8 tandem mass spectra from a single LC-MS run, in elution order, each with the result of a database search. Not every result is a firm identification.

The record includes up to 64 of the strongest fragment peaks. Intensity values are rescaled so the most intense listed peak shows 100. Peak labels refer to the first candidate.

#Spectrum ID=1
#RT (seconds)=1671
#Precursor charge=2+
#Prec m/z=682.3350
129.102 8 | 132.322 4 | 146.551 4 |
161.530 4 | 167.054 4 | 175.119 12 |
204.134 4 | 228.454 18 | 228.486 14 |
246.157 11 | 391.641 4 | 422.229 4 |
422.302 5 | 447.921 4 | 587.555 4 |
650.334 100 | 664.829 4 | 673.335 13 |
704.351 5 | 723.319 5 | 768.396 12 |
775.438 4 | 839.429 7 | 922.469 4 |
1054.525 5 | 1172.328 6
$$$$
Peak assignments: no assignments
Call: not identified

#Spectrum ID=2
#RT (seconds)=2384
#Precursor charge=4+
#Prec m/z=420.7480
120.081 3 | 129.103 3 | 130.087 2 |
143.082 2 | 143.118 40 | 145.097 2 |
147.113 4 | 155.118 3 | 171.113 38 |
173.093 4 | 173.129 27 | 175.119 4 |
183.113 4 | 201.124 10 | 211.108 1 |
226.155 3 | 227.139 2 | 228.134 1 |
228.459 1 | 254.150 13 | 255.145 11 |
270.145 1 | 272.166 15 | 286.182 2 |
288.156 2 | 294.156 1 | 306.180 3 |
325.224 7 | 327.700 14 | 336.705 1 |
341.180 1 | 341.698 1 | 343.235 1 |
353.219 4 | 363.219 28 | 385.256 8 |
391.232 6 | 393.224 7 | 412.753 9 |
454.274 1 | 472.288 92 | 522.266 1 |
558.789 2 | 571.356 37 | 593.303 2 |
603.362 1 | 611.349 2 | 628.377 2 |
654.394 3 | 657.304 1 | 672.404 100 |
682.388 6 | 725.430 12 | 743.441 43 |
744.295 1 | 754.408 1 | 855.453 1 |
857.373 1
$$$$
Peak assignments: 173.129 is a2+ | 175.119 is y1+ | 183.113 is b2-H2O+ | 201.124 is b2+ | 228.134 is y4-NH3++ | 254.150 is int(PVG) | 255.145 is y2-NH3+ | 286.182 is y5++ | 353.219 is int(VPVG) | 385.256 is y3+ | 454.274 is y4-H2O+ | 472.288 is y4+ | 571.356 is y5+
Call: SLEIVPVGTVNVSLPR [high]
Elemental formula: C75H130N20O23; Error: +0.7 ppm; Intensity explained: 36%; Source protein: Oxysterol-binding protein-related protein 7 (OSBPL7, Q9BZF2); Taxon: Homo sapiens; Stretches of unproven order: S1-L2, E3-N11, L14-P15
Probably co-isolated: HGVVPLATYM[+15.9949]R (3+), giving 294.156 is b3+ | 393.224 is b4+ | 603.362 is b6+ | 657.304 is y5+

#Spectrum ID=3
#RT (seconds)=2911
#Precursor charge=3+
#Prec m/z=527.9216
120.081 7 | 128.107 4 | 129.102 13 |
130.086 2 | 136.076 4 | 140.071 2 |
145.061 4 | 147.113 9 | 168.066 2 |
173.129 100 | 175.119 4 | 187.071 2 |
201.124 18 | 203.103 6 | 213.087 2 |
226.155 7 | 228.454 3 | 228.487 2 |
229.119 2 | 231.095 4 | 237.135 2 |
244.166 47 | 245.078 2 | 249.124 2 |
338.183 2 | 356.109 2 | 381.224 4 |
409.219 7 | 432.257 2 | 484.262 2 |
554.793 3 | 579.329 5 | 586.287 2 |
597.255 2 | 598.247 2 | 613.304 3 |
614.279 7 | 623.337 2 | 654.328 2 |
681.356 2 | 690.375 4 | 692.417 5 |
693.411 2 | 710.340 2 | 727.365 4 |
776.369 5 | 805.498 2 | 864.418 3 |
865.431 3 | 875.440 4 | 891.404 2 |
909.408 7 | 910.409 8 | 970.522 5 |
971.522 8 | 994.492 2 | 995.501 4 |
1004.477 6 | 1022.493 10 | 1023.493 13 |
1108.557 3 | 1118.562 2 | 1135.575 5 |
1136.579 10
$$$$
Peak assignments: 120.081 is imm. F | 136.076 is imm. Y | 175.119 is y1+ | 203.103 is a2+ | 213.087 is b2-H2O+ | 231.095 is b2+ | 484.262 is y4+ | 613.304 is y5+ | 776.369 is y6+ | 875.440 is y7+ | 1004.477 is y8+
Call: TEFTVEVYETHAR [high]
Elemental formula: C70H104N18O24; Error: -2.6 ppm; Intensity explained: 11%; Source protein: Leukocyte receptor cluster member 8 (LENG8, Q96PV6); Taxon: Homo sapiens; Stretches of unproven order: T1-E2, F3-V5, T10-A12

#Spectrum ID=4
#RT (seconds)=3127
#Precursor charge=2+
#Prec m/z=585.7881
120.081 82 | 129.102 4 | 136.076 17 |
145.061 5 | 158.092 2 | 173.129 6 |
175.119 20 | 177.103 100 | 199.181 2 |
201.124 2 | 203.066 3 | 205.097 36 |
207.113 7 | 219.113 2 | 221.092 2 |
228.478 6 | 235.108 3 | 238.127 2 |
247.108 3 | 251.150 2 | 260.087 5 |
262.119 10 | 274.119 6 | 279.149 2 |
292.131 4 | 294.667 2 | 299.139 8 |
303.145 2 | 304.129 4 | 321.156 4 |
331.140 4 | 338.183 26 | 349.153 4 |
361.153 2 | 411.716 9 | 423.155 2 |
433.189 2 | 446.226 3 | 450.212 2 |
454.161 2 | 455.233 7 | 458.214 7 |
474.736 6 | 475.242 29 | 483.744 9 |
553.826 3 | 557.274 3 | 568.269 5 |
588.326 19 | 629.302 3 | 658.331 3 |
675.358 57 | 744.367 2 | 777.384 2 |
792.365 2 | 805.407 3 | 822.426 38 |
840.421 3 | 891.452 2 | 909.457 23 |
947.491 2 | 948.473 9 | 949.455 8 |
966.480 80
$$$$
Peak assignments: no assignments
Call: none found

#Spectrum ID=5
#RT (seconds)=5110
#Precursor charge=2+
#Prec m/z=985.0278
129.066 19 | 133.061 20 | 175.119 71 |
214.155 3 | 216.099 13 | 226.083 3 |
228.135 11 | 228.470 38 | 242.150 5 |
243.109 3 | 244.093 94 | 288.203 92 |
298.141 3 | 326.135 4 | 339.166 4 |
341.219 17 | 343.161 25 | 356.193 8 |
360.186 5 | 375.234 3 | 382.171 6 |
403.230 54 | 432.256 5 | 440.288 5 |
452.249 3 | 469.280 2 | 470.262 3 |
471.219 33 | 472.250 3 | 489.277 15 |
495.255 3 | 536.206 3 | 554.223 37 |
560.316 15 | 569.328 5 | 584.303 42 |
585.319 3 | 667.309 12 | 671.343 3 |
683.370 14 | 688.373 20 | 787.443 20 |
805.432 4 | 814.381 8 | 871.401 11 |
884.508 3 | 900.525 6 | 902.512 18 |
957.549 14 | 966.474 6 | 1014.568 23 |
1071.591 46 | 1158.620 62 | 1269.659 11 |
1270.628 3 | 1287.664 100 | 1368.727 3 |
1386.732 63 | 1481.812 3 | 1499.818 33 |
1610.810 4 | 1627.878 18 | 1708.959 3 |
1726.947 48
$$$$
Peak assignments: no assignments
Call: unidentified

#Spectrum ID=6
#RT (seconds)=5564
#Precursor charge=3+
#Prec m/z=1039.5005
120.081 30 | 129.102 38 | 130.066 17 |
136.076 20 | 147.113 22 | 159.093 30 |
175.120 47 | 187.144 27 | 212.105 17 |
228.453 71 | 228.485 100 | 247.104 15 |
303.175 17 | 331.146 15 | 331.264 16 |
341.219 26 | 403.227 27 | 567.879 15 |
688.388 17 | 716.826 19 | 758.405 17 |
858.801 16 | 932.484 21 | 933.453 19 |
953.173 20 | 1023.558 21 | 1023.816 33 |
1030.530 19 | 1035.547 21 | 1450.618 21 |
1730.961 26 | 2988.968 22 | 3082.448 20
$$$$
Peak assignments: no assignments
Call: unassigned

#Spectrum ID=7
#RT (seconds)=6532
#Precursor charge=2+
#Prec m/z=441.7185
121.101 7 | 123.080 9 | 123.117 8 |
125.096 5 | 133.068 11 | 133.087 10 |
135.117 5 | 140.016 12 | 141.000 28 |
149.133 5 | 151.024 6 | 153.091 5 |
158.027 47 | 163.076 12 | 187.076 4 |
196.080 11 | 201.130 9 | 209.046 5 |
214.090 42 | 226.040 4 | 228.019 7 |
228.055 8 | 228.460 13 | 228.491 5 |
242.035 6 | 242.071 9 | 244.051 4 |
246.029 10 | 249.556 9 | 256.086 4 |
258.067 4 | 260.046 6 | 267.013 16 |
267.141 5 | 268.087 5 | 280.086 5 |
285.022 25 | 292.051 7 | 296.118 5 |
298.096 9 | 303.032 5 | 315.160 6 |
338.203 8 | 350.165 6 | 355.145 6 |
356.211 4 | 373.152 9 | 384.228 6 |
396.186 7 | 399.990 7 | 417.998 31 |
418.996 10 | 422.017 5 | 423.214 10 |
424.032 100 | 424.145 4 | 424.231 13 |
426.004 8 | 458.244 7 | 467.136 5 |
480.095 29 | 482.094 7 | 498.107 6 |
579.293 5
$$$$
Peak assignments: no assignments
Call: none found

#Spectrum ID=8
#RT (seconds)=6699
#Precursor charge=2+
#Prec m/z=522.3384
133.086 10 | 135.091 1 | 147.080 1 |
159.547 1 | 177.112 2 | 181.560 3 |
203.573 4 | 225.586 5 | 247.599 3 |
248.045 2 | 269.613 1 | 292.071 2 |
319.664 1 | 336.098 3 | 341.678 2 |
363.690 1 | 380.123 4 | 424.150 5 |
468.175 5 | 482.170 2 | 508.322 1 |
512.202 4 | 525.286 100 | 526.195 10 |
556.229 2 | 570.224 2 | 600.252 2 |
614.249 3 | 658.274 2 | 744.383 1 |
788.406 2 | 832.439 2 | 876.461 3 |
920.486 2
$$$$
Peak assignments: no assignments
Call: no peptide assigned

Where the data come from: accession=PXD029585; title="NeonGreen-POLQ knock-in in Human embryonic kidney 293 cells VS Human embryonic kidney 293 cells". The sample was taken from Homo sapiens. The sample: strain: HEK-293T; material: nuclear extract; extract: mNeonGreen-Trap immunoprecipitation. Proteolytic enzyme: trypsin. Recorded with HCD fragmentation (instrument: Orbitrap Exploris 480).